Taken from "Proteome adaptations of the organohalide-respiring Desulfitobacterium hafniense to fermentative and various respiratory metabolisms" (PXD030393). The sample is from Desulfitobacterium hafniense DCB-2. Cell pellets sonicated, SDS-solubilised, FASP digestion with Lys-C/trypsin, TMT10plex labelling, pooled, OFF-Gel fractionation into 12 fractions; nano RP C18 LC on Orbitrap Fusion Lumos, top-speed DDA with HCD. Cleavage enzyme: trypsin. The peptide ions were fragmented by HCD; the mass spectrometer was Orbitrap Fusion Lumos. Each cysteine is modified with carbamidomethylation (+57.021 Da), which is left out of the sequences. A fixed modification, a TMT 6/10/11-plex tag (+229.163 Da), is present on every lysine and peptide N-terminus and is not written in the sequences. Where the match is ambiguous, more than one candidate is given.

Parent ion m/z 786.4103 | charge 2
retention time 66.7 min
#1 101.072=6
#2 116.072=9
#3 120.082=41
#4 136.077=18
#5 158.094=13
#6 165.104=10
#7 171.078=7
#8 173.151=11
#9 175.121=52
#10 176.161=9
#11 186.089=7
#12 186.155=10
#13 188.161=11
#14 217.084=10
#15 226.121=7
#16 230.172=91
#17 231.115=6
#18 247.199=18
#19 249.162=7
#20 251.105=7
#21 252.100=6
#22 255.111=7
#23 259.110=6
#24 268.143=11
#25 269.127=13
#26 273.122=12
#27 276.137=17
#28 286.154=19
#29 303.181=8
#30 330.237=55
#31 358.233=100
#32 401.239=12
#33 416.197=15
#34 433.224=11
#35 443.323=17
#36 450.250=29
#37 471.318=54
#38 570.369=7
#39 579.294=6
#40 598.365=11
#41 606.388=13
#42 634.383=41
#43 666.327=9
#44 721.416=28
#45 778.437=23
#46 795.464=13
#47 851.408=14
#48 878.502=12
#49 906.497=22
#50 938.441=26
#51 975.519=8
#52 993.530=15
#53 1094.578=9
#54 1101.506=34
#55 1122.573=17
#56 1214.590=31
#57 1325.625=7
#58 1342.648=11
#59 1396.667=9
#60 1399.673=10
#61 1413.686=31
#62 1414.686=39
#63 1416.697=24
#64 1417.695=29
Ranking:
1) QLYSGQSEFQR | 99%
Precursor error: +7.5 ppm
Intensity explained: 71%
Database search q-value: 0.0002
Source protein: Polyamine aminopropyltransferase (speE, B8FZG7)
Protein's organism: Desulfitobacterium hafniense
Order taken from the database: none
Peaks accounted for:
mz,ion
101.07,immonium Q
120.08,immonium F
136.08,immonium Y
158.09,y1-NH3
175.12,y1
186.09,int(GQ)
217.08,int(SE)
230.17,tag ion
251.11,int(YS)
255.11,int(SGQ-H2O)
273.12,int(SGQ)
276.14,int(FQ)
286.15,y2-NH3
303.18,y2
330.24,a1
358.23,b1
433.22,y3-NH3
443.32,a2
450.25,y3
471.32,b2
579.29,y4
606.39,a3
634.38,b3
666.33,y5
721.42,b4
778.44,b5
851.41,y7
878.50,a6
906.50,b6
938.44,y8
975.52,b7-H2O
993.53,b7
1094.58,a8
1101.51,y9
1122.57,b8
1214.59,y10